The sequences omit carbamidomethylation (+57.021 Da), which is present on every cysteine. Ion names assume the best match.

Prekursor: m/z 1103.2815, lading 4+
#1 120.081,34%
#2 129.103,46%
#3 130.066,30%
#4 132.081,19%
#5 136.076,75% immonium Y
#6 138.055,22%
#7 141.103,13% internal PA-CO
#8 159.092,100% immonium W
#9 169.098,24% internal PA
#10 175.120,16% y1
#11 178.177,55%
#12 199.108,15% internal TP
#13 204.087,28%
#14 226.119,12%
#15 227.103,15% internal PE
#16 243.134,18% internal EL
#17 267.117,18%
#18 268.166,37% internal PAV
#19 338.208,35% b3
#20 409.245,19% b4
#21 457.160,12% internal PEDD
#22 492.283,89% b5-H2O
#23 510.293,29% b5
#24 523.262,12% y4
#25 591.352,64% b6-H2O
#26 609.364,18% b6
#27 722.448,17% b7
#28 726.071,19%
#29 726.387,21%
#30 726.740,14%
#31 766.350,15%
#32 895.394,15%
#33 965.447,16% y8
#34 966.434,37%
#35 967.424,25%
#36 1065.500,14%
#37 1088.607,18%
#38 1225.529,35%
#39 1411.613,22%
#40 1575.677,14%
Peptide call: [Gln->pyro-Glu]-QILATVIYESELQLELPAVTPEDDGEYWCVAENQYGQR
Certainty: low, 60%

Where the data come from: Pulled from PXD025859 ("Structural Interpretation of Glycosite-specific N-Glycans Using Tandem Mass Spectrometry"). Sample details: organism: Mus musculus; material: brain; treatment: sialidase. Proteins were proteolysed with trypsin. Fragmentation: HCD; instrument: Orbitrap Fusion Lumos.